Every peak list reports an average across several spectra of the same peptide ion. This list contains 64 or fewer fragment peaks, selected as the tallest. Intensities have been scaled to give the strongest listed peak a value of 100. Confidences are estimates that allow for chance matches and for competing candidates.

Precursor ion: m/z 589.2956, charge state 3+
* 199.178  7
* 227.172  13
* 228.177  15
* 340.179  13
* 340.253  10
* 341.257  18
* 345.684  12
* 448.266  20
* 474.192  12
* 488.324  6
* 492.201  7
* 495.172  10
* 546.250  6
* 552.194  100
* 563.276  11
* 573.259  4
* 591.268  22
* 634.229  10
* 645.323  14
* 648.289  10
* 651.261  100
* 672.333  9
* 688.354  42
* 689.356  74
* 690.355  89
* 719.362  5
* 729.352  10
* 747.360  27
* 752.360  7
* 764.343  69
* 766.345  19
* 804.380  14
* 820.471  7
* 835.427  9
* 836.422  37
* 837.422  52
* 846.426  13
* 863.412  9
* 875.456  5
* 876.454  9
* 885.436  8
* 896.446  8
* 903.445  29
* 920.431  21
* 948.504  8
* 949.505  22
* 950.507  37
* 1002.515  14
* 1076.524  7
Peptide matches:
1. YGVGDVVGVGVIVGC[Carbamidomethyl]C[Carbamidomethyl]R	0.99
PTMs: carbamidomethylation on C15 and carbamidomethylation on C16
Elemental formula: C75H124N22O23S2
Monoisotopic mass: 1764.8651 Da
Explained intensity: 47%
Interpreted peaks: 474.192 is b5-H2O | 492.201 is b5 | 495.172 is y3 | 552.194 is y4 | 563.276 is a6 | 573.259 is b6-H2O | 591.268 is b6 | 634.229 is y5-NH3 | 651.261 is y5 | 672.333 is b7-H2O | 719.362 is a8 | 729.352 is b8-H2O | 747.360 is b8 | 764.343 is y6 | 846.426 is b9 | 863.412 is y7 | 875.456 is a10 | 885.436 is b10-H2O | 903.445 is b10 | 920.431 is y8 | 1002.515 is b11 | 1076.524 is y10

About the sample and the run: Organism of origin: Zea mays. MS/MS fragmentation: CID.